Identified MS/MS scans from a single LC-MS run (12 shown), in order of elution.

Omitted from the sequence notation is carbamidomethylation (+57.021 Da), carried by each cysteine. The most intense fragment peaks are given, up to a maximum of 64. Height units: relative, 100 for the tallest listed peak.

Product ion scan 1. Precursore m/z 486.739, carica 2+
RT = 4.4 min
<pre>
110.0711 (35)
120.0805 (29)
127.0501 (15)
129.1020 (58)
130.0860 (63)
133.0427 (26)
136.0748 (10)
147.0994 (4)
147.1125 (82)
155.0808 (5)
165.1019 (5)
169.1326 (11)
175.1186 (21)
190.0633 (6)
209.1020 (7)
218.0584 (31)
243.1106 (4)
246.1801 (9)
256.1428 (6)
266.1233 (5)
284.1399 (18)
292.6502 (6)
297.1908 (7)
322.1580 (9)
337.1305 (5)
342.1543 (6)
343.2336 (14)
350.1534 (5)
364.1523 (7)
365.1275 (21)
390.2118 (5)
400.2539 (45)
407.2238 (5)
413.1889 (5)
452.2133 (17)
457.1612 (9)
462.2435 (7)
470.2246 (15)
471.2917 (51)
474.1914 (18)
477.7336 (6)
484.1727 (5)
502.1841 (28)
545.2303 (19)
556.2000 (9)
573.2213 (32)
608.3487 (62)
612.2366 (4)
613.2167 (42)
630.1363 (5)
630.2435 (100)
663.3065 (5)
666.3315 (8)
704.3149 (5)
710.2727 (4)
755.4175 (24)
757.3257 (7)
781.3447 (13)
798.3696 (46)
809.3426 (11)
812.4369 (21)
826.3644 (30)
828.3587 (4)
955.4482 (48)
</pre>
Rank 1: CGFHAGPVK, high
Fragment annotation: 630.2435: b6, 147.1125: y1, 130.0860: y1-NH3, 608.3487: y6, 129.1020: y1-H2O, 471.2917: y5, 798.3696: a8, 400.2539: y4, 110.0711: immonium H, 573.2213: b5, 218.0584: b2, 826.3644: b8, 120.0805: immonium F, 502.1841: b4, 133.0427: a1, 755.4175: y7, 812.4369: y8, 365.1275: b3, 545.2303: a5, 474.1914: a4, 343.2336: y3, 246.1801: y2, 209.1020: internal HA, 364.1523: b7²⁺, 190.0633: a2, 342.1543: internal GFH, 477.7336: precursor-H2O²⁺, 266.1233: internal HAG, 484.1727: b4-H2O, 155.0808: internal GP, 337.1305: a3, 413.1889: internal GFHA, 612.2366: b6-H2O

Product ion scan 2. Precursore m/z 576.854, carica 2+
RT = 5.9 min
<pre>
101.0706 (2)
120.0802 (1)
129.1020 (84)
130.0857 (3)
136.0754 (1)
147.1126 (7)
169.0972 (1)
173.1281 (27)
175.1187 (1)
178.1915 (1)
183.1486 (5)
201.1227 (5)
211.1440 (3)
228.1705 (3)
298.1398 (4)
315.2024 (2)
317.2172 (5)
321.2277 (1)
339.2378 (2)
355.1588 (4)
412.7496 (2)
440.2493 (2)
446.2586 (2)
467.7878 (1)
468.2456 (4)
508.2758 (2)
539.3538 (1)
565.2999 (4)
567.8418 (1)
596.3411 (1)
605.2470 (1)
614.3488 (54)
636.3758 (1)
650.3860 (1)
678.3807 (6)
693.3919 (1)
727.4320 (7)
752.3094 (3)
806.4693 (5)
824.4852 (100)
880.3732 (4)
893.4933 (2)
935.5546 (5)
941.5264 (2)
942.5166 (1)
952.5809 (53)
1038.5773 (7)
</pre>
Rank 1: TVKPIPAEGIK, high
Fragment annotation: 824.4852: y8, 129.1020: y1-H2O, 614.3488: y6, 952.5809: y9, 173.1281: a2, 727.4320: y7, 147.1126: y1, 935.5546: y9-NH3, 201.1227: b2, 806.4693: y8-H2O, 183.1486: internal PI-CO, 317.2172: y3, 355.1588: internal PAEG, 565.2999: internal PIPAEG, 298.1398: internal PAE, 468.2456: internal PAEGI, 211.1440: internal PI, 228.1705: internal VK, 130.0857: y1-NH3, 339.2378: internal KPI, 508.2758: internal PIPAE, 412.7496: y8²⁺, 446.2586: y4, 596.3411: y6-H2O, 539.3538: b5, 169.0972: internal PA, 467.7878: y9-H2O²⁺, 567.8418: precursor-H2O²⁺

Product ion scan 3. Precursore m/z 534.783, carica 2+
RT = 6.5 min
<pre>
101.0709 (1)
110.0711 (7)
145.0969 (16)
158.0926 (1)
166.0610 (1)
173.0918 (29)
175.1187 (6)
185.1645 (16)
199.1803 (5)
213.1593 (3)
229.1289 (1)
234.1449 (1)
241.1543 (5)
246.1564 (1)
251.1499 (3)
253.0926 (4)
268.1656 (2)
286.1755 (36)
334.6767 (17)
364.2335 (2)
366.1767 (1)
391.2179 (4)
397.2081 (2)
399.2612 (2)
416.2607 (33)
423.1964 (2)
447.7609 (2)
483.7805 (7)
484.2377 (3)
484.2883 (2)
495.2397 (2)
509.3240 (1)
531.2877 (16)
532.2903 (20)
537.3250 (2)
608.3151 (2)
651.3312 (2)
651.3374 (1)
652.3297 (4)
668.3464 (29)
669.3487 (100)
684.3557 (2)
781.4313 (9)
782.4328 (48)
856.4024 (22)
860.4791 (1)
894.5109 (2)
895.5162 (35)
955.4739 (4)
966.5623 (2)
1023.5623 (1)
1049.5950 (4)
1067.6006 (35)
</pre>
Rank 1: LVGDTVSYSK, fairly high
Fragment annotation: 856.4024: y8, 185.1645: a2, 955.4739: y9, 213.1593: b2, 484.2377: y4, 684.3557: y6, 397.2081: y3, 234.1449: y2

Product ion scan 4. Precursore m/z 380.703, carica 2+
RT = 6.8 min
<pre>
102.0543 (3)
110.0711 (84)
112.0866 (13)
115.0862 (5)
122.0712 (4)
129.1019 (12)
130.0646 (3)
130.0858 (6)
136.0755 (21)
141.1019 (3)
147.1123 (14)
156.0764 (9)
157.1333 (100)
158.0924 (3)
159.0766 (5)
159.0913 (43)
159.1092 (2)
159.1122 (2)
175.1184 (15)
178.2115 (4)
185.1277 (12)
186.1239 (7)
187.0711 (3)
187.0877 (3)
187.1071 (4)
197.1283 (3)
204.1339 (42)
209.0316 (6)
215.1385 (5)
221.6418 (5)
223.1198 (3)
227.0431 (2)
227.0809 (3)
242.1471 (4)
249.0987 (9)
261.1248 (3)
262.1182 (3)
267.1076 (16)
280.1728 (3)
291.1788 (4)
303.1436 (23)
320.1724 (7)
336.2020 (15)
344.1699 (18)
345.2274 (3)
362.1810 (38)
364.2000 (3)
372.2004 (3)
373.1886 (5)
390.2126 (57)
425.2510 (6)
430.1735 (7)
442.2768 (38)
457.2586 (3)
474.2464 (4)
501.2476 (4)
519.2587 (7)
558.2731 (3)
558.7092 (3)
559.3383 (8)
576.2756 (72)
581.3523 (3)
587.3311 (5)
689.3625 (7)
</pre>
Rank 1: ALGEWGK, high
Fragment annotation: 157.1333: a2, 576.2756: y5, 390.2126: y3, 159.0913: immonium W, 204.1339: y2, 147.1123: y1, 185.1277: b2, 129.1019: y1-H2O, 689.3625: y6, 186.1239: y2-H2O, 519.2587: y4, 430.1735: internal GEWG, 130.0858: y1-NH3, 159.0766: internal GE-CO, 373.1886: y3-NH3, 242.1471: b3, 501.2476: y4-H2O, 187.1071: y2-NH3, 372.2004: y3-H2O, 187.0711: internal GE, 102.0543: immonium E

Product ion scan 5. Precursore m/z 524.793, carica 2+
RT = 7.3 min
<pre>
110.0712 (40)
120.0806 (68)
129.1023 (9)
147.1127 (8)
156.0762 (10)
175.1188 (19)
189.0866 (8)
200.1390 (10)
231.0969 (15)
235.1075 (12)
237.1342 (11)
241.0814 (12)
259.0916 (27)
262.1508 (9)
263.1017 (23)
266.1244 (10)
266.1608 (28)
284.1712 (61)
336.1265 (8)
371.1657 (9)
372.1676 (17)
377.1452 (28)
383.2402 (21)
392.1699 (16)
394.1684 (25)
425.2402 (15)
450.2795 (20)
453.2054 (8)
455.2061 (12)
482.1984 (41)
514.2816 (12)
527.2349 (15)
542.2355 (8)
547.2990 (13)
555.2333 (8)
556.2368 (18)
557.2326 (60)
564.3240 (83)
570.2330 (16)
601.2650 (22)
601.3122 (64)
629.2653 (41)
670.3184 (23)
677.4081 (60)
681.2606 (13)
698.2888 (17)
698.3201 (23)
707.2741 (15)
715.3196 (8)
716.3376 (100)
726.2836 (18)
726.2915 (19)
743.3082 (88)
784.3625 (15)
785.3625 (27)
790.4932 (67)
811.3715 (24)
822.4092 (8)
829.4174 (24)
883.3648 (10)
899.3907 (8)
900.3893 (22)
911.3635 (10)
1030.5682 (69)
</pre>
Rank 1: EELINFKR, high
Fragment annotation: 564.3240: y4, 120.0806: immonium F, 790.4932: y6, 677.4081: y5, 259.0916: b2, 450.2795: y3, 175.1188: y1, 231.0969: a2, 547.2990: y4-NH3, 241.0814: b2-H2O

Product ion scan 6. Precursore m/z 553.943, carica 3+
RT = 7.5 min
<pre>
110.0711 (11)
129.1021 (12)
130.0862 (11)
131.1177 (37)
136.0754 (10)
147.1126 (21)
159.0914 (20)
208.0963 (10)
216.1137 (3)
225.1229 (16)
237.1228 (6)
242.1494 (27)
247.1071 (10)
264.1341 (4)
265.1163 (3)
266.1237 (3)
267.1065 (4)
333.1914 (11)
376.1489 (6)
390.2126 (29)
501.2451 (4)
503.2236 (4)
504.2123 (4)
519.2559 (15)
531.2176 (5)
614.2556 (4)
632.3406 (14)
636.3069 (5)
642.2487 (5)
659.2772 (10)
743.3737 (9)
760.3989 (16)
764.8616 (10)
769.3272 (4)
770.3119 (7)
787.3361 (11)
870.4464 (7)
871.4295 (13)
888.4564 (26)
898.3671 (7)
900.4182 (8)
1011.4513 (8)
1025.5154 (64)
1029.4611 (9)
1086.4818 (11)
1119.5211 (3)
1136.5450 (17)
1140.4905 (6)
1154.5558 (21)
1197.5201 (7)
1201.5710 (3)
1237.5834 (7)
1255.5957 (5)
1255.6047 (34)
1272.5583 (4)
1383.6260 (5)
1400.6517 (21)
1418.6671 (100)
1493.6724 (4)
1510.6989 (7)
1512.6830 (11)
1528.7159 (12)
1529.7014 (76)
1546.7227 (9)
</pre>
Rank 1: LQYTEHQQLEGWK, high
Fragment annotation: 1418.6671: y11, 1529.7014: y12-NH3, 1025.5154: y8, 1255.6047: y10, 390.2126: y3, 242.1494: b2, 888.4564: y7, 147.1126: y1, 1154.5558: y9, 1400.6517: y11-H2O, 159.0914: immonium W, 1136.5450: y9-H2O, 225.1229: b2-NH3, 760.3989: y6, 519.2559: y4, 632.3406: y5, 871.4295: y7-NH3, 129.1021: y1-H2O, 1528.7159: y12-H2O, 110.0711: immonium H, 333.1914: y2, 130.0862: y1-NH3, 247.1071: internal YT-H2O, 764.8616: y12-H2O²⁺, 136.0754: immonium Y, 1546.7227: y12, 743.3737: y6-NH3, 1011.4513: b8-NH3, 900.4182: b7, 1237.5834: y10-H2O, 870.4464: y7-H2O, 237.1228: internal YT-CO, 531.2176: internal YTEH, 267.1065: internal EH, 501.2451: y4-H2O, 266.1237: internal HQ, 265.1163: internal YT

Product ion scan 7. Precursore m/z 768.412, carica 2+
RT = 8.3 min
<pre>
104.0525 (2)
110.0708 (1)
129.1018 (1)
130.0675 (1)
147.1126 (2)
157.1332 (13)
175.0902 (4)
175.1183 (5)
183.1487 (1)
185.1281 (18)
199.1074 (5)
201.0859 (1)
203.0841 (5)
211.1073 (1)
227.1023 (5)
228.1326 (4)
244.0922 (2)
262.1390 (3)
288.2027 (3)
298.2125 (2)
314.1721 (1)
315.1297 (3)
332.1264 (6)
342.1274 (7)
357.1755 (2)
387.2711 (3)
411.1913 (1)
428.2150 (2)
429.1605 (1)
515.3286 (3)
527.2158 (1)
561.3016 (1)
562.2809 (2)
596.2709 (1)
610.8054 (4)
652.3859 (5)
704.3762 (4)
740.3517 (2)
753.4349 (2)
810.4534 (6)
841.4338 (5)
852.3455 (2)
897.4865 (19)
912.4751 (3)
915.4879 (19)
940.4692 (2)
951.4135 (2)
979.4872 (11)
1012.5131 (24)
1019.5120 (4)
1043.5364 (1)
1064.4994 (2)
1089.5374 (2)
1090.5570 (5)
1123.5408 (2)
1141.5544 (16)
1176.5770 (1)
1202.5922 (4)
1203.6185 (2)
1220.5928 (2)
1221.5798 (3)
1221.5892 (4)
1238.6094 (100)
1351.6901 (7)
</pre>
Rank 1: ALLPEDSGTHQVLR, high
Fragment annotation: 1238.6094: y11, 1012.5131: y9, 897.4865: y8, 185.1281: b2, 1141.5544: y10, 157.1332: a2, 1351.6901: y12, 342.1274: internal PED, 810.4534: y7, 175.1183: y1, 227.1023: internal PE, 652.3859: y5, 199.1074: internal PE-CO, 1221.5892: y11-NH3, 228.1326: internal QV, 610.8054: y11-H2O²⁺, 515.3286: y4, 387.2711: y3, 288.2027: y2, 753.4349: y6, 1123.5408: y10-H2O, 562.2809: y10-H2O²⁺, 298.2125: b3, 1220.5928: y11-H2O, 429.1605: internal PEDS, 110.0708: immonium H

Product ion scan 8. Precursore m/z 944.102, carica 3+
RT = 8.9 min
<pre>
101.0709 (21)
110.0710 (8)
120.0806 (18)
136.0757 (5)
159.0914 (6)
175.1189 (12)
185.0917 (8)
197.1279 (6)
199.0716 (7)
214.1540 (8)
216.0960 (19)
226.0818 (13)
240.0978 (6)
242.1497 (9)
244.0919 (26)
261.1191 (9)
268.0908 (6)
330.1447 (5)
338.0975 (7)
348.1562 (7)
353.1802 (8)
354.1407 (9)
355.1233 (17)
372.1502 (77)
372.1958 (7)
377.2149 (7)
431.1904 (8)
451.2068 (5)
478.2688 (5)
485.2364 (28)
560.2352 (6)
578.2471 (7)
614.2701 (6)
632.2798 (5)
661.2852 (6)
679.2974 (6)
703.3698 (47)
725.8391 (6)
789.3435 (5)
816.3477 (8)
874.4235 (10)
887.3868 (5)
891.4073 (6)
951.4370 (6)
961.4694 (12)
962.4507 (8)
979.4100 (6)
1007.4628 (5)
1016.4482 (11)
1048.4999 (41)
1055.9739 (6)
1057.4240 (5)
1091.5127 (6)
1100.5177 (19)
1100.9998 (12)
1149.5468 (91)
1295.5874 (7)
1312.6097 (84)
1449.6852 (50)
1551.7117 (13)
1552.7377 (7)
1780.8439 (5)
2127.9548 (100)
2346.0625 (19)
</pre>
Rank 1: NEQLFAPSYTETHYTSSGNPQTTTR, high
Fragment annotation: 2127.9548: b19, 1149.5468: y11, 1312.6097: y12, 372.1502: b3, 1449.6852: y13, 703.3698: y6, 1048.4999: y10, 485.2364: b4, 244.0919: b2, 101.0709: immonium Q, 216.0960: a2, 2346.0625: y21, 120.0806: immonium F, 355.1233: b3-NH3, 226.0818: b2-H2O, 175.1189: y1, 961.4694: y9, 874.4235: y8, 242.1497: internal QL, 354.1407: b3-H2O, 110.0710: immonium H, 214.1540: internal QL-CO, 185.0917: internal PS, 1295.5874: y12-NH3, 348.1562: internal PSY, 377.2149: y3, 578.2471: internal PSYTE, 679.2974: internal PSYTET, 478.2688: y4, 136.0757: immonium Y, 330.1447: internal PSY-H2O

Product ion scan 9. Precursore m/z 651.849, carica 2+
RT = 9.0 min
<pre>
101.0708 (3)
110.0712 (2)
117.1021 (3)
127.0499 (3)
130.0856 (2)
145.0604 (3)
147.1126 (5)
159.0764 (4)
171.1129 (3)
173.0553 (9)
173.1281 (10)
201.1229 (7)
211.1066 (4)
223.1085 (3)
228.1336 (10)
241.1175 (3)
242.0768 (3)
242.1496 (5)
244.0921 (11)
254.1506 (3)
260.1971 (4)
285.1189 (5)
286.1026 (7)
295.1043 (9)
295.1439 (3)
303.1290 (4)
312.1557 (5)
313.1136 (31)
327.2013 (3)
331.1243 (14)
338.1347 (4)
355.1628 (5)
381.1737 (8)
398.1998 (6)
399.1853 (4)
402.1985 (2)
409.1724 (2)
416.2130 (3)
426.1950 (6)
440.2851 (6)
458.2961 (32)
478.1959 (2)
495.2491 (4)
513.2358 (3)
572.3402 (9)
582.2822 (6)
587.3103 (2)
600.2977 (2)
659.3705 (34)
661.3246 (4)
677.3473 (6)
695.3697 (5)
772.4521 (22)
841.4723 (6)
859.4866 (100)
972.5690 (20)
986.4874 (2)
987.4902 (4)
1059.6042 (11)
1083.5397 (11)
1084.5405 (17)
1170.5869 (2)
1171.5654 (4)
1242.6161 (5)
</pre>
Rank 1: GDASISISNPTIK, high
Fragment annotation: 859.4866: y8, 659.3705: y6, 458.2961: y4, 313.1136: b4-H2O, 772.4521: y7, 972.5690: y9, 331.1243: b4, 1059.6042: y10, 244.0921: b3, 173.1281: internal SI-CO, 173.0553: b2, 572.3402: y5, 201.1229: internal SI, 426.1950: b5-H2O, 841.4723: y8-H2O, 440.2851: y4-H2O, 147.1126: y1, 159.0764: internal AS, 303.1290: a4, 260.1971: y2, 145.0604: a2, 402.1985: internal SISN, 130.0856: y1-NH3

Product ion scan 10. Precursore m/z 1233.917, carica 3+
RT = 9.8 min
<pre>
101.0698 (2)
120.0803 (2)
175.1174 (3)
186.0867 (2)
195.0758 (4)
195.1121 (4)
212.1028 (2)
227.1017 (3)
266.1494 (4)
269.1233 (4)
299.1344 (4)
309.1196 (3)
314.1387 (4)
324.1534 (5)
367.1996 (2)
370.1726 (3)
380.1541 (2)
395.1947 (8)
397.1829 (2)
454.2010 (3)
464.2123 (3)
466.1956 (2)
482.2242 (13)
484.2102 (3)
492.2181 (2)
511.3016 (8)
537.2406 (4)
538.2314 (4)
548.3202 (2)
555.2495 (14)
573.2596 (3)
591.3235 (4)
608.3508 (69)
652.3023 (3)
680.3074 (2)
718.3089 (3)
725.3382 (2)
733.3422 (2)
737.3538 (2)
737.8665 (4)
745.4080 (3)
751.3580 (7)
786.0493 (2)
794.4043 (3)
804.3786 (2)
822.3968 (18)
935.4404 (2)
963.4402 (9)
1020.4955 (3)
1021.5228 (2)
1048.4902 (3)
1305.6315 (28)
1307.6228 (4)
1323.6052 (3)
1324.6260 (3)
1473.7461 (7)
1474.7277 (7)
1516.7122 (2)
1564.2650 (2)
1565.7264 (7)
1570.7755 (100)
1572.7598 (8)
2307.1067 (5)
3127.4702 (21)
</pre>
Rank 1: AGQGTSAPPEASPTAAPESSTSFPPAPTSGMSHPPPAAR, fairly high
Fragment annotation: 1570.7755: y16, 608.3508: y6, 1305.6315: y13, 3127.4702: y32, 555.2495: b7-H2O, 482.2242: internal PPEAS, 511.3016: y5, 1473.7461: y15, 324.1534: internal PPE, 591.3235: y6-NH3, 266.1494: internal APP, 195.1121: internal PP, 1020.4955: y10, 745.4080: y7, 1323.6052: b15, 227.1017: internal PE, 573.2596: b7, 484.2102: b6-H2O, 652.3023: b8-H2O, 175.1174: y1, 367.1996: internal PAPT, 737.3538: y15²⁺, 120.0803: immonium F, 1564.2650: y32²⁺, 397.1829: b5-H2O, 101.0698: a2, 186.0867: internal GQ

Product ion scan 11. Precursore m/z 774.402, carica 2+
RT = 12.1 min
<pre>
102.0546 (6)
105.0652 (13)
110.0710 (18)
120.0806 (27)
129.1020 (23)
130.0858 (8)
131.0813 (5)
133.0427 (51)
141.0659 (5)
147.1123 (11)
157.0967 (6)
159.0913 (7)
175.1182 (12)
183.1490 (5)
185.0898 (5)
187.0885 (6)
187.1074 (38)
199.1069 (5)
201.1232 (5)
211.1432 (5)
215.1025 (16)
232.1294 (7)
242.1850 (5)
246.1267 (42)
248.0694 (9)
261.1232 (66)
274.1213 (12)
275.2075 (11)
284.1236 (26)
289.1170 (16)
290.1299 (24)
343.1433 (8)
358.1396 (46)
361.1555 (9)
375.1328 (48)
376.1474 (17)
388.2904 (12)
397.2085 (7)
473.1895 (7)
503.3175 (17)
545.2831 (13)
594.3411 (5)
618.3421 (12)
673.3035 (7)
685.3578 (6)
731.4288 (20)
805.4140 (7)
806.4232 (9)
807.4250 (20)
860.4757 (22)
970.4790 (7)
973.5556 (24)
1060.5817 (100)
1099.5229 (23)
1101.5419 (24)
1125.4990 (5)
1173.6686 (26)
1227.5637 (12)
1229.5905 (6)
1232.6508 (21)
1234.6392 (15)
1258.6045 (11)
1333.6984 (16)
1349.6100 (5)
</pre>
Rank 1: DVCISLEIDDLKK, high
Fragment annotation: 1060.5817: y9, 133.0427: immonium C(cam), 375.1328: b3, 187.1074: a2, 1173.6686: y10, 973.5556: y8, 129.1020: y1-H2O, 860.4757: y7, 731.4288: y6, 503.3175: y4, 1333.6984: y11, 215.1025: b2, 618.3421: y5, 388.2904: y3, 275.2075: y2, 147.1123: y1, 361.1555: internal CIS, 343.1433: internal CIS-H2O, 130.0858: y1-NH3, 473.1895: internal EIDD, 102.0546: immonium E

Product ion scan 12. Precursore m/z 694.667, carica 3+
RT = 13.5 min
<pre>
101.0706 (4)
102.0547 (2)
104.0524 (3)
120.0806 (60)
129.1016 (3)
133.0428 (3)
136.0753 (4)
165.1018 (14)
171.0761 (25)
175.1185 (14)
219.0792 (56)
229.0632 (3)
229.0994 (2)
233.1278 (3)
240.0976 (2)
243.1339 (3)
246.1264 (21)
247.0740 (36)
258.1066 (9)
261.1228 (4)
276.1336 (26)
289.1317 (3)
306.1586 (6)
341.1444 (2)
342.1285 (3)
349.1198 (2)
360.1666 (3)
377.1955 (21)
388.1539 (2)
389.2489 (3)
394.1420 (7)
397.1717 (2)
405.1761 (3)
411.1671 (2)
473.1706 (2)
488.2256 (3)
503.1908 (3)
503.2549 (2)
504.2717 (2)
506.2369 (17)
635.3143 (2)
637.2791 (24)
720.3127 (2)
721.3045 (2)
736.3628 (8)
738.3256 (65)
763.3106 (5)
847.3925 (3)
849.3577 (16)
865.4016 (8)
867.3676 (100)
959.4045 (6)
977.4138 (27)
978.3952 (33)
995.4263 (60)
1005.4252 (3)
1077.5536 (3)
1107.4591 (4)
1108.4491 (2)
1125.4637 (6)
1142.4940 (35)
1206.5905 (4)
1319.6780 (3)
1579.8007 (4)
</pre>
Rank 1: CINDPYLEVLETMDNKK, fairly high
Fragment annotation: 246.1264: a2, 736.3628: y6, 865.4016: y7, 763.3106: b6, 1579.8007: y13, 136.0753: immonium Y, 1206.5905: y10, 133.0428: a1, 1319.6780: y11, 847.3925: y7-H2O, 1077.5536: y9, 389.2489: y3, 129.1016: y1-H2O, 360.1666: a3, 104.0524: immonium M, 1005.4252: b8, 503.1908: b4, 635.3143: y5, 504.2717: y4, 102.0547: immonium E

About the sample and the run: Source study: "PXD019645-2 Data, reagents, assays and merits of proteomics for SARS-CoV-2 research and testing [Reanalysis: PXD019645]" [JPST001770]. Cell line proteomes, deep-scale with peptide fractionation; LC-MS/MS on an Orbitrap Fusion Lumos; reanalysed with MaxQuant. For digestion, trypsin was used. Recorded on Orbitrap Fusion Lumos.